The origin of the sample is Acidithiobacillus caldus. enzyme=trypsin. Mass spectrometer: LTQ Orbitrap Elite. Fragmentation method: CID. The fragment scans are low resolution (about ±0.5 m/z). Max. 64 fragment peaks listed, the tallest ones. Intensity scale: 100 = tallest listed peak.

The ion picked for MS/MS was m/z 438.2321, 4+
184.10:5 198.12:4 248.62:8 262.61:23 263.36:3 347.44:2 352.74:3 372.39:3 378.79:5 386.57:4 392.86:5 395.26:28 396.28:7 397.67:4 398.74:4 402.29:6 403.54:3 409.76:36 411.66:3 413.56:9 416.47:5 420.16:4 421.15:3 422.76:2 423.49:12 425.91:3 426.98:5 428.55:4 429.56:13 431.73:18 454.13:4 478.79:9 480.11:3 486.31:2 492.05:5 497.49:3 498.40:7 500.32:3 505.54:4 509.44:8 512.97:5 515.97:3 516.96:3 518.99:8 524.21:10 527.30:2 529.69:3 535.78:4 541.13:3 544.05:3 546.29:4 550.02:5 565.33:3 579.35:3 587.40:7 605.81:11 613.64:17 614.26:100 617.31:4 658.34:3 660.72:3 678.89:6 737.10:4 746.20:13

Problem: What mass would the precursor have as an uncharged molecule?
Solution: 1748.899 Da, the result of (m/z minus 1.00728) times 4.

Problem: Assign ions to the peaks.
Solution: 546.29 y5; 617.31 y6 +A; 614.26 y11^2; 409.76 y11^3; 395.26 b3 +RTH; 524.21 b4 +E; 262.61 b4^2; 478.79 b12^3; 746.20 b13^2 or y7; 396.28 b3+i

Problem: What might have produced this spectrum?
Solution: RTHEPIRNEADNGLK (confidence 99%)

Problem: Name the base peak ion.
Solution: m/z 614.26 is identified as y11^2, representing the last 11 residues (PIRNEADNGLK), charge 2+.

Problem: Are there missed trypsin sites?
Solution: The count is 2, after R1 and R7.

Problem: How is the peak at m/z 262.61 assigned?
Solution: It is b4^2 at m/z 262.61: the first 4 residues (RTHE), charge 2+.

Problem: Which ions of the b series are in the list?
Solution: b3, b4 and b12.